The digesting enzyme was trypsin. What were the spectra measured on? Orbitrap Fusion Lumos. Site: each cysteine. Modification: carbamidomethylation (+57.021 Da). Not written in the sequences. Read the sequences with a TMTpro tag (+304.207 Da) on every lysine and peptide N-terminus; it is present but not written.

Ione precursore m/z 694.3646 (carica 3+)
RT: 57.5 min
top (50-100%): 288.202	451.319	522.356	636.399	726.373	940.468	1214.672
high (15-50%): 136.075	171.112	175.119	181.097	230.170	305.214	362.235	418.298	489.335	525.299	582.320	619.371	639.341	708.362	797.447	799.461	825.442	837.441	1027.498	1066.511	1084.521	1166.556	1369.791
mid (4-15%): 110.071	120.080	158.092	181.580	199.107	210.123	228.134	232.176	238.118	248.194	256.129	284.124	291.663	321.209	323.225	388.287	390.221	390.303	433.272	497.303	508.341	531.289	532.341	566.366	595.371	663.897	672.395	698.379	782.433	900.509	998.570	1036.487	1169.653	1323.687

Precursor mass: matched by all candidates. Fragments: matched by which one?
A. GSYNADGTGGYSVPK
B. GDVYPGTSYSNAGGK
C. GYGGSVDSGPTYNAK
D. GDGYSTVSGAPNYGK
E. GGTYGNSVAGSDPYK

Option C.

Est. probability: 0.99
Peak assignments:
| m/z | ion |
|---|---|
| 136.075 | imm Y |
| 171.112 | int. PT-CO |
| 181.097 | int. PT-H2O |
| 199.107 | int. PT |
| 238.118 | int. GPT-H2O |
| 256.129 | int. GPT |
| 305.214 | intact tag |
| 362.235 | b1 |
| 451.319 | y1 |
| 497.303 | a2 |
| 522.356 | y2 |
| 525.299 | b2 |
| 582.320 | b3 |
| 619.371 | y3-NH3 |
| 636.399 | y3 |
| 639.341 | b4 |
| 698.379 | a5 |
| 708.362 | b5-H2O |
| 726.373 | b5 |
| 782.433 | y4-NH3 |
| 797.447 | a6 |
| 799.461 | y4 |
| 825.442 | b6 |
| 900.509 | y5 |
| 940.468 | b7 |
| 1027.498 | b8 |
| 1066.511 | b9-H2O |
| 1084.521 | b9 |